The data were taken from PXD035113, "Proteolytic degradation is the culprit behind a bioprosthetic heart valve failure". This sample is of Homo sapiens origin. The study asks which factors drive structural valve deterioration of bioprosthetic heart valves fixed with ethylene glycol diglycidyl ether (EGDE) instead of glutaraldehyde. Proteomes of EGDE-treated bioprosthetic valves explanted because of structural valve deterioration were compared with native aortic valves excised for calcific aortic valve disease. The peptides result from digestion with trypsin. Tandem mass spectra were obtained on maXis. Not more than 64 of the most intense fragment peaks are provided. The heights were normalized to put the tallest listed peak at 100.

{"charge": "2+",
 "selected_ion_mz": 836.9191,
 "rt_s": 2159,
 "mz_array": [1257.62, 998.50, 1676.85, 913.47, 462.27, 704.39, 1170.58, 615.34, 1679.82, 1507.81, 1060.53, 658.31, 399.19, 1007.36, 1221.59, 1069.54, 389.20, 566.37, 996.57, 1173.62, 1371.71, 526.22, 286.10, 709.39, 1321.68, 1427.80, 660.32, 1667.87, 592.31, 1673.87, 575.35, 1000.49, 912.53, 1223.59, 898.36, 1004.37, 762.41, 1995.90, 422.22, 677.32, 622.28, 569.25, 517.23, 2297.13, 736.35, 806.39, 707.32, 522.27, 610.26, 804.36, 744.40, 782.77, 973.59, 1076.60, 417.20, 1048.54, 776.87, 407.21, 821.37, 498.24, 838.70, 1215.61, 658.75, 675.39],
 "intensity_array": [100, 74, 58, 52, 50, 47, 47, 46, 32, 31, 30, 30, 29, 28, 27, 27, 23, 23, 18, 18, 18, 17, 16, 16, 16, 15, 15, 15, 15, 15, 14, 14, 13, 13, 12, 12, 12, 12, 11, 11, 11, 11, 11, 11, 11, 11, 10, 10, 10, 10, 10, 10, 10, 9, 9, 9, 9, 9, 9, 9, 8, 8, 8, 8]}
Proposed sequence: NTSISTAYMELSSLR [0.90]
Calculated mass: 1671.8138 Da | Precursor error: +5.9 ppm | Explained intensity: 36% | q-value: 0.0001 | Protein match: Immunoglobulin heavy variable 1-8 (IGHV1-8, P0DP01) | Observed mass: 1671.824 Da
Ions assigned: 286.10: b_3-NH3, 389.20: internal TSIS, 399.19: b_4-NH3, 462.27: y_4, 575.35: y_5, 658.31: b_7-NH3, 704.39: y_6, 821.37: b_8-NH3, 998.50: y_8, 1069.54: y_9, 1170.58: y_10, 1257.62: y_11